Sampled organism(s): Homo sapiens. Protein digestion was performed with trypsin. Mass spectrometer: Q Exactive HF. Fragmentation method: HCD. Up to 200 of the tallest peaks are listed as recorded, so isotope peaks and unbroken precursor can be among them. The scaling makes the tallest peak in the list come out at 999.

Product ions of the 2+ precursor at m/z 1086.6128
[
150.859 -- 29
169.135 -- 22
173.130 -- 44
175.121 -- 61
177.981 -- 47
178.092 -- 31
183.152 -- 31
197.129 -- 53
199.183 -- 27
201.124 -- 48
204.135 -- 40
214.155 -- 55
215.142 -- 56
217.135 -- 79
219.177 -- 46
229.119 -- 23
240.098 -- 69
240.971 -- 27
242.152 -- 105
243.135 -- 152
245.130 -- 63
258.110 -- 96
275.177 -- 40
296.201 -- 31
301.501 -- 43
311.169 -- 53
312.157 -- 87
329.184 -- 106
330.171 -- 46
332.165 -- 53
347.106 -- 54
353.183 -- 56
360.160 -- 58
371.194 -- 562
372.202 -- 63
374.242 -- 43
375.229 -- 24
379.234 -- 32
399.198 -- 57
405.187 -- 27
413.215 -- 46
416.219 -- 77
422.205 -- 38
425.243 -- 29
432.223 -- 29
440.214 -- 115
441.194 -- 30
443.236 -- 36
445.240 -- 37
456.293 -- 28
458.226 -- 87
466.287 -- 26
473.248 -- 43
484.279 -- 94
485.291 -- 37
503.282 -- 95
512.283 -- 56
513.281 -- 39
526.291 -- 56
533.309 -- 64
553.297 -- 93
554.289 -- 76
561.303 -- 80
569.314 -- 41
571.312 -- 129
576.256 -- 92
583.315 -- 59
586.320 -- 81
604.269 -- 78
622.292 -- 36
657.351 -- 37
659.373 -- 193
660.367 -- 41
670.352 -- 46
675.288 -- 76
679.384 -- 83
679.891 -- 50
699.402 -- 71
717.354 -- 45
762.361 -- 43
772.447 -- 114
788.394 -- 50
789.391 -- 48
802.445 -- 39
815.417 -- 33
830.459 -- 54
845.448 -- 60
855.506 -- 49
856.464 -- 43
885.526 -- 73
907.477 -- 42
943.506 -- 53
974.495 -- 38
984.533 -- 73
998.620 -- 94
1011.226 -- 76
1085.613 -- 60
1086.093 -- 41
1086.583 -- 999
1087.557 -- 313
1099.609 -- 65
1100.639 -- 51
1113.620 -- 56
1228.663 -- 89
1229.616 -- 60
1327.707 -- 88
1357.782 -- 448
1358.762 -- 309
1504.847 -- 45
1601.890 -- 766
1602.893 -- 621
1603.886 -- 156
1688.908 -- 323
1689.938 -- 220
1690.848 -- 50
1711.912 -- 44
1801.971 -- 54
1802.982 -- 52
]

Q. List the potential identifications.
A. IEQLSPFPFDLLLK[Formyl]EVQK (prob. 90%)

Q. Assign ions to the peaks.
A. {"374.242": "y3 +VQK", "503.282": "y4 +E", "659.373": "y5 +K[Formyl]", "772.447": "y6 +L", "885.526": "y7 +L", "998.620": "y8 +L", "1357.782": "y11 +PFD", "679.384": "y11^2", "1504.847": "y12 +F", "1601.890": "y13 +P", "1688.908": "y14 +S", "243.135": "b2 +IE", "371.194": "b3 +Q", "484.279": "b4 +L", "571.312": "b5 +S", "815.417": "b7 +PF", "353.183": "b3-18", "553.297": "b5-18", "554.289": "b5-17", "215.142": "a2", "173.130": "int(LS-28)", "201.124": "int(LS)", "214.155": "int(QL-28)", "217.135": "int(PF-28)", "229.119": "int(DL)", "240.098": "int(EQ-18)", "242.152": "int(QL)", "245.130": "int(PF)", "258.110": "int(EQ)", "311.169": "int(QLS-18)", "329.184": "int(QLS)", "458.226": "int(EQLS)", "586.320": "int(PFDLL)", "679.891": "y11^2 M+1", "1602.893": "y13 M+1", "1603.886": "y13 M+2"}

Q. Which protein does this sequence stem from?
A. 2-oxoglutarate dehydrogenase complex component E1 (OGDH, Q02218), residues 930 to 947.

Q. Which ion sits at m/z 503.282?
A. What appears at m/z 503.282 is y4, namely the last 4 residues (EVQK), charge 1+.

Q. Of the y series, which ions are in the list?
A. y3, y4, y5, y6, y7, y8, y11, y12, y13 and y14.

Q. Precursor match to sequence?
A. That is an error of +10.7 ppm, since the calculated m/z is 1086.6012.